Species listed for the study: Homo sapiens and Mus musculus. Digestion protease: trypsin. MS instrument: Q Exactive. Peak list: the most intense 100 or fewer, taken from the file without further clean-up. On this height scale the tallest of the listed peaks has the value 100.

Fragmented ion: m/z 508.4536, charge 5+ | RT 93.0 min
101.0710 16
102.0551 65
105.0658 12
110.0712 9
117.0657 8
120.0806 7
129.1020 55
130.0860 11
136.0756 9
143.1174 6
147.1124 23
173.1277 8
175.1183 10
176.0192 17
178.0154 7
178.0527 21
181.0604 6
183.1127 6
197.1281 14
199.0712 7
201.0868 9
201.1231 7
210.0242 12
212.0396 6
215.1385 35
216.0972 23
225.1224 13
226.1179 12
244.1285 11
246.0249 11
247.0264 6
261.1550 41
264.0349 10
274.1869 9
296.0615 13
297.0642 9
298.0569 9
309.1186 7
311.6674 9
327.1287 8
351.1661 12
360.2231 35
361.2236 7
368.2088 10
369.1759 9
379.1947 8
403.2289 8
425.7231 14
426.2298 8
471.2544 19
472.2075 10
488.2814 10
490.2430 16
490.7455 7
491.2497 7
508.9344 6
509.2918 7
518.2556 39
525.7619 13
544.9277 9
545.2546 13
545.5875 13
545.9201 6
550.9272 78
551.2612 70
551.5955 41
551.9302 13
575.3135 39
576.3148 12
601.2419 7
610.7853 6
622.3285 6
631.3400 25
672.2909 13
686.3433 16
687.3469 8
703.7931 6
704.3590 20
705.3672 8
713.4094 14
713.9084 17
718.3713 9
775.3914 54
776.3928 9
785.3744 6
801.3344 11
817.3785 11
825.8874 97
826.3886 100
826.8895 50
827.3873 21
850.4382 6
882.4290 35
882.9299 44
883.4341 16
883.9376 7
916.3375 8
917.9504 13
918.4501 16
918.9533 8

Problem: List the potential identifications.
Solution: KVQHELDEAEERADIAESQVNK (0.99)

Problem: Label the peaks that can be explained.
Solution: {"147.11": "y_1 +K", "261.16": "y_2 +N", "360.22": "y_3 +V", "488.28": "y_4 +Q", "575.31": "y_5 +S", "704.36": "y_6 +E", "775.39": "y_7 +A", "622.33": "b_5", "311.67": "b_5^2+", "368.21": "b_6^2+ +L", "850.44": "b_7 +D", "425.72": "b_7^2+", "490.24": "b_8^2+ +E", "525.76": "b_9^2+ +A", "825.89": "b_14^2+", "550.93": "b_14^3+", "882.43": "b_15^2+ +I", "917.95": "b_16^2+ +A", "129.10": "y_1-18", "130.09": "y_1-17", "244.13": "y_2-17", "471.25": "y_4-17", "686.34": "y_6-18", "379.19": "y_7-18^2+", "817.38": "b_14-17^2+", "201.09": "EA internal", "216.10": "SQ internal", "101.07": "imm(Q)", "102.06": "imm(E)", "110.07": "imm(H)", "361.22": "y_3 iso1", "490.75": "b_8^2+ iso1", "491.25": "b_8^2+ iso2", "551.26": "b_14^3+ iso1", "551.60": "b_14^3+ iso2", "551.93": "b_14^3+ iso3", "576.31": "y_5 iso1", "687.35": "y_6-18 iso1", "705.37": "y_6 iso1", "776.39": "y_7 iso1", "826.39": "b_14^2+ iso1", "826.89": "b_14^2+ iso2", "827.39": "b_14^2+ iso3", "882.93": "b_15^2+ iso1", "883.43": "b_15^2+ iso2", "883.94": "b_15^2+ iso3", "918.45": "b_16^2+ iso1", "918.95": "b_16^2+ iso2"}

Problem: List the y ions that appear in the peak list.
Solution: y1, y2, y3, y4, y5, y6 and y7.

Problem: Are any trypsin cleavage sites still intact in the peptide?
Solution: No cut occurred after K1 and R12, so the count is 2.

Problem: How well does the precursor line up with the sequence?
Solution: The error is -1.6 ppm relative to the theoretical m/z of 508.4544.

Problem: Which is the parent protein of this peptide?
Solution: Myosin-6 (MYH6, P13533, Homo sapiens), residues 1900 to 1921 (other genes whose proteins hold it: 3).